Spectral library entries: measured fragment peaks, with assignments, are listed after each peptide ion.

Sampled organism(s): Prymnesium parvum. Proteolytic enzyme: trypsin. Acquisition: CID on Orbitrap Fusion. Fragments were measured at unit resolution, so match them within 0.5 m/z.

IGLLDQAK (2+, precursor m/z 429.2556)
147.17, 215 y1
171.14, 517 b2
197.14, 176
239.21, 162
247.13, 218
260.23, 280
284.21, 411 b3
285.23, 357
306.64, 231
340.12, 222
344.77, 167
346.20, 195 y3
369.30, 180 a4
370.27, 191
373.44, 1000
374.32, 196
387.25, 138
397.32, 372 b4
398.25, 292
412.21, 262
413.28, 183
420.78, 702
421.24, 780 prec-NH3²⁺
424.00, 197
461.23, 545 y4
462.26, 661
468.15, 411
469.13, 194
501.36, 218
574.35, 464 y5
575.34, 932
576.30, 172
612.32, 227
616.44, 273
687.40, 237 y6
688.46, 760
689.40, 283
744.52, 241 y7
745.48, 977
746.41, 380
How sure: 0.99